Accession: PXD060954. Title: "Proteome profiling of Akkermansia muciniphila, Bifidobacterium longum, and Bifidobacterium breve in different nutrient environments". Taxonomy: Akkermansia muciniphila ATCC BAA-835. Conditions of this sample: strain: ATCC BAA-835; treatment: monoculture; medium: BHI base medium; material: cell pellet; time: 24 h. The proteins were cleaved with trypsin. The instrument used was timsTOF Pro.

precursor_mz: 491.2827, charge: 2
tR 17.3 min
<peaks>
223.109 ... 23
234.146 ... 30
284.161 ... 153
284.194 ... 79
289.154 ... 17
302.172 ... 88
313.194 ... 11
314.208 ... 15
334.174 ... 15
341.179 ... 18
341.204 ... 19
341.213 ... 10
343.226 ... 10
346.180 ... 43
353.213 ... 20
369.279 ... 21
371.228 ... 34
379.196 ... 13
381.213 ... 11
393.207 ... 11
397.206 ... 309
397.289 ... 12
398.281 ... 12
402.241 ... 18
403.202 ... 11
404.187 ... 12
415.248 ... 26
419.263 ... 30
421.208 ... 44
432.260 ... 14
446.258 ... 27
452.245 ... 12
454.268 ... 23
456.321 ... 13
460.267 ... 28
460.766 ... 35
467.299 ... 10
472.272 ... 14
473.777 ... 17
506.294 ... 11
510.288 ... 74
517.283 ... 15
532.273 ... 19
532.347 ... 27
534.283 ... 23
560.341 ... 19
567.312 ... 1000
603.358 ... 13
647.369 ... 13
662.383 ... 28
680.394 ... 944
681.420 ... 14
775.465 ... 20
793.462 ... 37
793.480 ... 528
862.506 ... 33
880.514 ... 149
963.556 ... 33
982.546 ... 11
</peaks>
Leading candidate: TSLLGIYSK, 0.99
Modifications: none
Elemental formula: C45H76N10O14
Error: -3.5 ppm
Bond coverage: 7 of 8
Protein's organism: Akkermansia muciniphila
Fragment annotation:
* 234.146 = y2
* 284.161 = y5++
* 284.194 = internal LLG
* 302.172 = b3
* 314.208 = internal SLL
* 334.174 = internal GIY
* 371.228 = internal SLLG
* 379.196 = y3-H2O
* 397.206 = y3
* 415.248 = b4
* 421.208 = internal GIYS
* 454.268 = b5-H2O
* 472.272 = b5
* 510.288 = y4
* 567.312 = y5
* 662.383 = y6-H2O
* 680.394 = y6
* 775.465 = y7-H2O
* 793.480 = y7
* 862.506 = y8-H2O
* 880.514 = y8